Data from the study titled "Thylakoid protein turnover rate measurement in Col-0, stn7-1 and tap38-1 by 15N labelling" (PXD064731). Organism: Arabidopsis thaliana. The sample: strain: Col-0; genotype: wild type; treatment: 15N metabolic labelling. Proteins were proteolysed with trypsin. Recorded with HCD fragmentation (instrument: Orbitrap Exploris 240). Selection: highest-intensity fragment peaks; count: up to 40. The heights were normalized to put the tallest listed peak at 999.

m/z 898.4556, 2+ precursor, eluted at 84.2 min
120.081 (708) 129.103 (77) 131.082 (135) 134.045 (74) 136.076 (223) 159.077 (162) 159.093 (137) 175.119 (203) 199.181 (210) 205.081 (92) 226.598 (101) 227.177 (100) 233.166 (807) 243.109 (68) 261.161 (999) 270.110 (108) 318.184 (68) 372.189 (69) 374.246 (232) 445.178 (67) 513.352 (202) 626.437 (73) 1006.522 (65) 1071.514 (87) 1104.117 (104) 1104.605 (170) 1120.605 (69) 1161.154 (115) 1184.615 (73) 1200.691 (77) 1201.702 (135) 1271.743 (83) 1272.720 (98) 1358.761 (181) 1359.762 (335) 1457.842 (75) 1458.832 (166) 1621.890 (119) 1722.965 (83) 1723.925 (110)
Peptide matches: {"LANQWLTM[Oxidation]ALMGGFAR": "35%", "LANQWLTMALM[Oxidation]GGFAR": "20%", "GDPASALLEVLDPEQNK": "5%", "something else": "40%"}
Neutral mass: 1794.897 Da
Peak labels (top candidate): 120.081 is imm. F; 175.119 is y1; 159.093 is imm. W